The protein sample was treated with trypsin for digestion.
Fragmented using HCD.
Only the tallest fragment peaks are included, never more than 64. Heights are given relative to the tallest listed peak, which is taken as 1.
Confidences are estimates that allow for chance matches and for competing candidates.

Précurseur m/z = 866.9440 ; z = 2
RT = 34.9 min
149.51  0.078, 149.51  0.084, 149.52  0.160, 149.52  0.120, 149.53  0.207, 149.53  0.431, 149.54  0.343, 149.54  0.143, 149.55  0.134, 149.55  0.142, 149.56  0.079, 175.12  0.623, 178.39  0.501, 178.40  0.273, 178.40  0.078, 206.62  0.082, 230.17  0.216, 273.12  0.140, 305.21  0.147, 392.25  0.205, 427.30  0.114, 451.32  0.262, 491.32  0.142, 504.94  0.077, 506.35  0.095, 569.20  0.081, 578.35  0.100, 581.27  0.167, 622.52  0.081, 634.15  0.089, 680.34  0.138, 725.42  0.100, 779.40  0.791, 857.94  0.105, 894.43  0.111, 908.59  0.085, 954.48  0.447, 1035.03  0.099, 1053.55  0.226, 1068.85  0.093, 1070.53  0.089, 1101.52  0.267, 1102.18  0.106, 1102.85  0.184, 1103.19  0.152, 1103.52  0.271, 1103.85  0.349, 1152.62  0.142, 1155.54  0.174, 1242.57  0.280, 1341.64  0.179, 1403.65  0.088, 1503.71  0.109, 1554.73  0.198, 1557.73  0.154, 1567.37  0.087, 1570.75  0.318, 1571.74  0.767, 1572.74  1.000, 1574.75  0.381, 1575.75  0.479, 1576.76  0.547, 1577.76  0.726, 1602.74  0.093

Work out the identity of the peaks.
175.12	y1
273.12	y2-NH3
305.21	intact tag
392.25	b1
491.32	b2
578.35	b3
581.27	y5
680.34	y6
725.42	b4
779.40	y7
857.94	prec-H2O++
894.43	y8
954.48	b6
1053.55	b7
1152.62	b8
1155.54	y10
1242.57	y11
1341.64	y12

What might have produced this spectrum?
(+304.21)-SVSFNDVVGYADR
Confidence: 99%

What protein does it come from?
Bud site selection protein 14 (BUD14, P27637), residues 376 to 388.

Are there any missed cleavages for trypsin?
Missed sites: 0.

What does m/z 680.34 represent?
m/z 680.34 represents y6, namely the last 6 residues (VGYADR), charge 1+.

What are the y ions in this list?
y1, y5, y6, y7, y8, y10, y11 and y12.